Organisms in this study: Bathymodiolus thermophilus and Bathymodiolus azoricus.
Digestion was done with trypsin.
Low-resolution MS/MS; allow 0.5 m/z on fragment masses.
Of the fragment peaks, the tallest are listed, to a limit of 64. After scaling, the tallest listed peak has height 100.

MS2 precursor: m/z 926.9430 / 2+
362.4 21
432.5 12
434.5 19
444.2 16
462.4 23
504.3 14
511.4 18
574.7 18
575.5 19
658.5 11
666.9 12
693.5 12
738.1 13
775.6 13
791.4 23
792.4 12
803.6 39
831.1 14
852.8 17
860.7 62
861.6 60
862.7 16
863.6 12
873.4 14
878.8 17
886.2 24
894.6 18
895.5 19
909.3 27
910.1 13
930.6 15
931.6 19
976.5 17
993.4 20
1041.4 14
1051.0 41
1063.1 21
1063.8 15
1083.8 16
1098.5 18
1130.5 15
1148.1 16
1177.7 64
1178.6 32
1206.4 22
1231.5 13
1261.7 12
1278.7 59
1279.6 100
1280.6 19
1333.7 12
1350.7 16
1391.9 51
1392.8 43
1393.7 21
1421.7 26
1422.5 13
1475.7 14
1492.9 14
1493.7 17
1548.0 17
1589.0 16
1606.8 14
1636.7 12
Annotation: y4 at 432.5 | b5-H2O at 444.2 | b5 at 462.4 | y6 at 574.7 | b6 at 575.5 | b7-H2O at 658.5 | b8 at 791.4 | b8 M+1 at 792.4 | y8 at 803.6 | y9 at 860.7 | y10 at 931.6 | b10 at 993.4 | y12 at 1177.7 | y12 M+1 at 1178.6 | b13-H2O or y13-NH3 at 1261.7 | y13 at 1278.7 | b13 at 1279.6 | b13 M+1 at 1280.6 | b14-NH3 at 1333.7 | b14 at 1350.7 | y14 at 1391.9 | y14 M+1 at 1392.8 | b15 at 1421.7 | b15 M+1 at 1422.5 | b16-NH3 at 1475.7 | b16 at 1492.9 | y16 at 1548.0
ID: M[Oxidation]ASGVITDMAGNDAAAITK, probability 0.99
Formula: C75H129N21O29S2
Error: +0.4 ppm
Intensity explained: 53%
Bonds covered: 12 of 18
Measured neutral mass: 1851.871 Da